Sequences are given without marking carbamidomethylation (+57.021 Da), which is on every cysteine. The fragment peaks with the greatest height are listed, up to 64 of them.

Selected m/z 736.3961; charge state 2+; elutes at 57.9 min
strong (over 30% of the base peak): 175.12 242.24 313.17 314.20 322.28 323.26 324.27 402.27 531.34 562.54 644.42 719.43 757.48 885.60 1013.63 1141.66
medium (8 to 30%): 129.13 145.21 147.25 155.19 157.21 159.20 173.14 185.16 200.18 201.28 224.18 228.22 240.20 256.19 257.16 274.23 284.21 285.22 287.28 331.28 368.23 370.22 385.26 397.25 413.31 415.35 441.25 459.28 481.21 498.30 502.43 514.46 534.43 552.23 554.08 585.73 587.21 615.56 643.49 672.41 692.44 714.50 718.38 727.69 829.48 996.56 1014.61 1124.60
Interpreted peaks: 175.12 y1 +R; 274.23 y2 +V; 402.27 y3 +Q; 531.34 y4 +E; 644.42 y5 +L; 757.48 y6 +L; 885.60 y7 +Q; 1013.63 y8 +Q; 1141.66 y9 +Q; 173.14 b2 +AT; 331.28 b4 +SA; 459.28 b5 +Q; 587.21 b6 +Q; 157.21 y1-18; 256.19 y2-18; 257.16 y2-17; 385.26 y3-17; 996.56 y8-17; 1124.60 y9-17; 155.19 b2-18; 242.24 b3-18; 313.17 b4-18; 441.25 b5-18; 145.21 a2; 727.69 precursor-18^2; 1014.61 y8 13C
Proposed sequence: ATSAQQQLLEQVR
ID confidence: 0.99
Elemental formula: C61H106N20O22
Error: -1.0 ppm
Share of listed intensity explained: 50%
Cleavages seen: 10 of 12
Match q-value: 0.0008
Specificity: one end was not made by the enzyme

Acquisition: The sample derives from Salmonella phage SPN3US. The sample: material: cells; medium: M9CA medium with glucose. Cleaved with trypsin. The spectra were recorded on Orbitrap Fusion Lumos. Fragment masses are of low resolution, good to about 0.5 m/z.